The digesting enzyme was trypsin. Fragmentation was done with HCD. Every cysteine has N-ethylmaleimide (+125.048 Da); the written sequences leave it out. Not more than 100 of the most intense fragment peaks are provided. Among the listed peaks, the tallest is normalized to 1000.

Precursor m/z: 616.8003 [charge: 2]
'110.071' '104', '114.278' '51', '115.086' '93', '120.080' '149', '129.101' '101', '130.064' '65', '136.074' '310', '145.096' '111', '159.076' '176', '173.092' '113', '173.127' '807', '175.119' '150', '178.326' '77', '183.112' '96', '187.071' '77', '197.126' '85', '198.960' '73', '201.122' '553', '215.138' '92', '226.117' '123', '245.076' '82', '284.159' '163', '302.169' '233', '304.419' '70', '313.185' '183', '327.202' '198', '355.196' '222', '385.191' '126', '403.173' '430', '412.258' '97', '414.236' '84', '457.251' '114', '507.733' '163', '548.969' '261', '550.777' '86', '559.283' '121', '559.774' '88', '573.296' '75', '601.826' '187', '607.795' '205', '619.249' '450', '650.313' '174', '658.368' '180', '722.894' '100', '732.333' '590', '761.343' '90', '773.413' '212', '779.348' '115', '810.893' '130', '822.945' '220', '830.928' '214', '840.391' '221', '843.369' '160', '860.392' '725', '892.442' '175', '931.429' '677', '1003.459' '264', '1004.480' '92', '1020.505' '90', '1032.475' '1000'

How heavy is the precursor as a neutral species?
In daltons, 1231.586, from (m/z − 1.00728) × 2.

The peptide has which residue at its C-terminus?
It is arginine (R).

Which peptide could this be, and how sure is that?
SLTAQLTDCR
Posterior probability: 0.99

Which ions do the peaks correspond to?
{"1032.475": "y8", "173.127": "a2", "860.392": "y6", "931.429": "y7", "732.333": "y5", "201.122": "b2", "619.249": "y4", "403.173": "y2", "302.169": "b3", "355.196": "b4-H2O", "607.795": "prec-H2O^2+", "313.185": "int(AQL)", "284.159": "b3-H2O", "507.733": "y8-H2O^2+", "843.369": "y6-NH3", "175.119": "y1", "173.092": "int(TA)", "145.096": "int(TA-CO)", "183.112": "b2-H2O", "215.138": "int(LT)", "197.126": "int(LT-H2O)", "414.236": "int(LTAQ)"}